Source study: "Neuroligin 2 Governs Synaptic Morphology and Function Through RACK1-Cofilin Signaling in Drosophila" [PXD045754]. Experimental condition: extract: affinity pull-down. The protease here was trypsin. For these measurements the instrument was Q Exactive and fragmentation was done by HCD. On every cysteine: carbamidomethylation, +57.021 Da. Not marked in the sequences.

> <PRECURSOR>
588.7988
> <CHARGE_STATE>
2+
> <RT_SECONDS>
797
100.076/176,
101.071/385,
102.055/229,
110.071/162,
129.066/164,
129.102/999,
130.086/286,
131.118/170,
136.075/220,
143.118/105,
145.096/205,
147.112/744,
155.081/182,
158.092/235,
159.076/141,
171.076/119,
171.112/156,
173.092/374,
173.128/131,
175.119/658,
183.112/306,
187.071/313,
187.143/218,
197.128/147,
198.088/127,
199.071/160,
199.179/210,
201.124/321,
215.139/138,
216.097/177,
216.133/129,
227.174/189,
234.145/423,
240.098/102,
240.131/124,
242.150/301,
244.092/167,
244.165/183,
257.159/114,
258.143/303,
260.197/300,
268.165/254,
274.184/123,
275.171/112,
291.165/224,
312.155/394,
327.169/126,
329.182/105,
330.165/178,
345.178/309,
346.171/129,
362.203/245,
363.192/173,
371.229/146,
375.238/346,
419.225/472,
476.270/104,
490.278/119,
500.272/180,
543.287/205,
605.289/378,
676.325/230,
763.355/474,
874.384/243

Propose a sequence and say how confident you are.
* ATIQSAGEGAGSK: 99%

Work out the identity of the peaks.
Q immonium 101.071
E immonium 102.055
y1-H2O 129.102
y1-NH3 130.086
a2 145.096
y1 147.112
b2-H2O 155.081
b2 173.092
internal SAG-H2O 198.088
internal SAG 216.097
y2-H2O 216.133
y2 234.145
internal GEG 244.092
b3-H2O 268.165
y3 291.165
internal IQS 329.182
y4-NH3 345.178
y4 362.203
y5 419.225
y7 605.289
y8 676.325
y9 763.355
y10-NH3 874.384

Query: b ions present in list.
b2.

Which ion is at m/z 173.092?
What appears at m/z 173.092 is b2, namely the first 2 residues (AT), charge 1+.